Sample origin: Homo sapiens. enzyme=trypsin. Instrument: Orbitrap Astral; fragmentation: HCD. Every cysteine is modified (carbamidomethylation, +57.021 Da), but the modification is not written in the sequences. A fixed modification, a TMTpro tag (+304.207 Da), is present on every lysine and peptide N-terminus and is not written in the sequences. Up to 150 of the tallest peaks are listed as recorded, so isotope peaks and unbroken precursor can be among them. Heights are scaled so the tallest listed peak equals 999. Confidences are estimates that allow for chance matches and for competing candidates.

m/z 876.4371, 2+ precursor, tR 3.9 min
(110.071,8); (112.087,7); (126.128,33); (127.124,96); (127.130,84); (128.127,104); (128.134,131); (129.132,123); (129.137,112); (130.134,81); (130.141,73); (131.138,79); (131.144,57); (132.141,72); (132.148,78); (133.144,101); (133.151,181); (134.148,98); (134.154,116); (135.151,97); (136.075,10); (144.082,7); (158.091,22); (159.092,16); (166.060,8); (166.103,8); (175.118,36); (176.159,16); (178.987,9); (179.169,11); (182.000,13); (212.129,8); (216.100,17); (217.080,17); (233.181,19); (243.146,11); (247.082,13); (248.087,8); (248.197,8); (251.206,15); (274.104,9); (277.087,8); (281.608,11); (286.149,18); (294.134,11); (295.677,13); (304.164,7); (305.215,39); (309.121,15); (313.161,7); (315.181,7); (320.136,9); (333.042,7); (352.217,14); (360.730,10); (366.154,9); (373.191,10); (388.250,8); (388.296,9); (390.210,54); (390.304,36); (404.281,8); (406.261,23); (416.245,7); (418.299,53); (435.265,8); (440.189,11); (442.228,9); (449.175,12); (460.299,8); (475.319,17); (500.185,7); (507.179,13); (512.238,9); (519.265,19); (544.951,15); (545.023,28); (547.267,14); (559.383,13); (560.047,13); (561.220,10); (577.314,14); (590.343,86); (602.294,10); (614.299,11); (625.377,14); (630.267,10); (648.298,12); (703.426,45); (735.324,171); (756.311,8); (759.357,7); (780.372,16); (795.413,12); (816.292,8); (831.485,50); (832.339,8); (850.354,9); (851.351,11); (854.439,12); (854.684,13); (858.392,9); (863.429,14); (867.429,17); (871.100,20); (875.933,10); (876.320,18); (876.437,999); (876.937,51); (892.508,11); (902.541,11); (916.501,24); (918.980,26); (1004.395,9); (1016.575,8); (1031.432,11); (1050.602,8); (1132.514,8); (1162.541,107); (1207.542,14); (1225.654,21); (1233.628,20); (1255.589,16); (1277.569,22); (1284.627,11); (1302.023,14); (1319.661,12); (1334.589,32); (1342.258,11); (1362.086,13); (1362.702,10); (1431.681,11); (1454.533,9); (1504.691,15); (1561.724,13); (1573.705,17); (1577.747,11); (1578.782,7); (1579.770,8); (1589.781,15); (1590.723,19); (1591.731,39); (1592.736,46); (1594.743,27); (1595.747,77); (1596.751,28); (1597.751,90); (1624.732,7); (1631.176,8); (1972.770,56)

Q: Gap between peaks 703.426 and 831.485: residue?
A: For a gap of 128.059, the match is glutamine (Q), with residue mass 128.059.

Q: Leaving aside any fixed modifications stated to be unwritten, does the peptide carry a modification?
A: The answer is no.

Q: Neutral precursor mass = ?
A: Result 1750.860 Da; calc: (m/z − 1.00728) × 2.

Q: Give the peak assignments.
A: y1 = 175.12, y3 = 390.21, y5 = 648.30, y6 = 735.32, y7 = 850.35, y10 = 1162.54, y11 = 1277.57, y12 = 1334.59, b1 = 418.30, b2 = 475.32, b3 = 590.34, b4 = 703.43, b5 = 831.49, b6 = 902.54, b9 = 1233.63, b12 = 1577.75, y1-NH3 = 158.09, y2-NH3 = 286.15, y3-NH3 = 373.19, y7-H2O = 832.34, y9-H2O = 1031.43, y11-H2O 2+ = 630.27, b11-H2O = 1431.68, a1 = 390.30, p-H2O 2+ = 867.43, p 2+ = 876.44, int. ADS = 274.10, R-NH3 immonium = 112.09, intact tag = 305.22, tag reporter = 126.13, tag reporter = 127.12, tag reporter = 127.13, tag reporter = 128.13, tag reporter = 128.13, tag reporter = 129.13, tag reporter = 129.14, tag reporter = 130.13, tag reporter = 130.14, tag reporter = 131.14, tag reporter = 131.14, tag reporter = 132.14, tag reporter = 132.15, tag reporter = 133.14, tag reporter = 133.15, tag reporter = 134.15, tag reporter = 134.15, tag reporter = 135.15, p 2+ isotope = 876.94

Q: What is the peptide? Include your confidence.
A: LGDLQADSEESQR
Probability: 0.99